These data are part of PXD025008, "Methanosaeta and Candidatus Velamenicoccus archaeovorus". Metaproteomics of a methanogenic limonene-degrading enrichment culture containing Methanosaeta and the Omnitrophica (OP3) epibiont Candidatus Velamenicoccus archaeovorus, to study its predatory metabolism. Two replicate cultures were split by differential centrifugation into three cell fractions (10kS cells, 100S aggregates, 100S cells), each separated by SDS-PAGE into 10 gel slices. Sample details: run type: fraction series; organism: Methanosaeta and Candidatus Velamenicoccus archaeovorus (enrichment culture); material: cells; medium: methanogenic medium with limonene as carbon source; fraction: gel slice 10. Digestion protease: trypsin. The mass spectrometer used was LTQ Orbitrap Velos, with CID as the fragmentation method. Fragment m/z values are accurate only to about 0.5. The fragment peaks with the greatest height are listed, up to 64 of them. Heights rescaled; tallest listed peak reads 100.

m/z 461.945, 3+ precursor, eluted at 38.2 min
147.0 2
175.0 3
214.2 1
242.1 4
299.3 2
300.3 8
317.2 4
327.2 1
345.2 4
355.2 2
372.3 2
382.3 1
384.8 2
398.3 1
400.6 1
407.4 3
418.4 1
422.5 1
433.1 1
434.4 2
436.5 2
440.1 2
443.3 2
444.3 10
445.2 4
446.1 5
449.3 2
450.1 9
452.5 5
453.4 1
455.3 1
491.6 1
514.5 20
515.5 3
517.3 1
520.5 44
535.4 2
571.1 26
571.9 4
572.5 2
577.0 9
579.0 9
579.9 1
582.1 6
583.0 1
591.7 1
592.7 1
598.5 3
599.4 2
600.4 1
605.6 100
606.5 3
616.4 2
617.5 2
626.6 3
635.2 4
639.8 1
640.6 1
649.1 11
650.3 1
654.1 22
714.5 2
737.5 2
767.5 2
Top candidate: SSGILIVDVKPQK (0.99)
Modified residues: none | Monoisotopic mass: 1382.8133 Da | Backbone bonds with an ion: 7 of 12 | Observed mass: 1382.813 Da | Order taken from the database: V9-K13
Ion assignments: 175.0 is b2, 300.3 is y5^2+, 317.2 is a4, 345.2 is b4, 355.2 is y3-NH3, 407.4 is y7^2+, 440.1 is b5-H2O, 520.5 is y9^2+, 571.1 is b6, 571.9 is b6 13C, 577.0 is y10^2+, 605.6 is y11^2+, 649.1 is y12^2+, 714.5 is y6